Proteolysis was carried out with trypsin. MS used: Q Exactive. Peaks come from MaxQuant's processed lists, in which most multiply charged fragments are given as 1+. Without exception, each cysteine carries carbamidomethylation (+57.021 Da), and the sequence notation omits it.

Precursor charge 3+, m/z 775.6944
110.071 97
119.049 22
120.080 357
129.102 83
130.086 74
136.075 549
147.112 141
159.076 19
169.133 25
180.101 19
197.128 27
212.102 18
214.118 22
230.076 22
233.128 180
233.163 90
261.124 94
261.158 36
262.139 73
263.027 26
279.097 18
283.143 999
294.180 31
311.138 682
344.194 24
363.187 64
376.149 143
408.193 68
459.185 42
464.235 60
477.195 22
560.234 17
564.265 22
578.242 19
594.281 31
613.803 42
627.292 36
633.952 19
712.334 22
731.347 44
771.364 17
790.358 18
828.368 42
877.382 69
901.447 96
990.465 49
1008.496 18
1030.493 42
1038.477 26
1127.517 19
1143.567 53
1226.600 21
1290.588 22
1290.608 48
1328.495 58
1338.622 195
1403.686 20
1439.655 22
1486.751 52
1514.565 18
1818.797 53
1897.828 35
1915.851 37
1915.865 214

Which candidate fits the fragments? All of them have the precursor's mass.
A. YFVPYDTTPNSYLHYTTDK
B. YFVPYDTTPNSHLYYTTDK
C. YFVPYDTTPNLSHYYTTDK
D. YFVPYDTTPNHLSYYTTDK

Final answer: D, YFVPYDTTPNHLSYYTTDK. Matched b and y ions: 13 for A, 14 for B, 14 for C and 16 for D.

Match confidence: 0.99
Labelled peaks: 110.071 immonium H; 120.080 immonium F; 129.102 y1-H2O; 130.086 y1-NH3; 136.075 immonium Y; 147.112 y1; 169.133 VP-CO internal; 197.128 VP internal; 212.102 PN internal; 233.128 PY-CO internal; 261.124 PY internal; 262.139 y2; 279.097 YD internal; 283.143 a2; 311.138 b2; 344.194 FVP internal; 363.187 y3; 376.149 PYD internal; 464.235 y4; 477.195 PYDT internal; 564.265 y9^2; 578.242 PYDTT internal; 627.292 y5; 712.334 PNHLSY internal; 790.358 y6; 828.368 y14^2; 877.382 y7; 990.465 y8; 1127.517 y9; 1338.622 y11; 1439.655 y12; 1818.797 y15; 1897.828 y16-H2O; 1915.865 y16